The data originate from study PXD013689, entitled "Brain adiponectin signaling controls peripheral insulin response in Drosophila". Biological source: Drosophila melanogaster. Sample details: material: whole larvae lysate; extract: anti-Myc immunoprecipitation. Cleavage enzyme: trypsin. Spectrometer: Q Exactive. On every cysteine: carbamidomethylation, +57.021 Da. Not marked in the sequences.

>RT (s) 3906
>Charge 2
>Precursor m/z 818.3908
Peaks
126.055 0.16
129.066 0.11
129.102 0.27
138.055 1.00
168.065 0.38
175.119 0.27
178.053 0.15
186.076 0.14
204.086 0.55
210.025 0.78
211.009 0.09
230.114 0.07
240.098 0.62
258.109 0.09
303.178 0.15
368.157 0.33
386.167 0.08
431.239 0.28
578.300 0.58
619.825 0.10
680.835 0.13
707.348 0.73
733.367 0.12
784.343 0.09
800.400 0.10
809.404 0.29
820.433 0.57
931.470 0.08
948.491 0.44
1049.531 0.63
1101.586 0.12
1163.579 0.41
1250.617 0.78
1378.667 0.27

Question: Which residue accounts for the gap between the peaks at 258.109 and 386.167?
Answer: Between the peaks lies a gap of 128.058, matching glutamine (Q), for which the residue mass is 128.059.

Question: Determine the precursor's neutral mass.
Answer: The neutral mass is 1634.767 Da, from (m/z − 1.00728) × 2.

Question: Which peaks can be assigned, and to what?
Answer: 175.119 [y1 +R]; 303.178 [y2 +Q]; 431.239 [y3 +Q]; 578.300 [y4 +F]; 707.348 [y5 +E]; 820.433 [y6 +L]; 948.491 [y7 +Q]; 1049.531 [y8 +T]; 1163.579 [y9 +N]; 1250.617 [y10 +S]; 1378.667 [y11 +Q]; 258.109 [b2 +EQ]; 386.167 [b3 +Q]; 931.470 [y7-NH3]; 680.835 [y11-H2O(2+)]; 240.098 [b2-H2O]; 368.157 [b3-H2O]; 230.114 [a2]

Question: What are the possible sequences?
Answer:
#1 EQQSNTQLEFQQR (99%)

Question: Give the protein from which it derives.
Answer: Eukaryotic translation initiation factor 5B (eIF5B, Q9NJH7), residues 702 to 714 (other genes whose proteins hold it: 2).

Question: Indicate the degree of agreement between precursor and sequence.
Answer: Theoretical m/z = 818.3897, thus error = +1.3 ppm.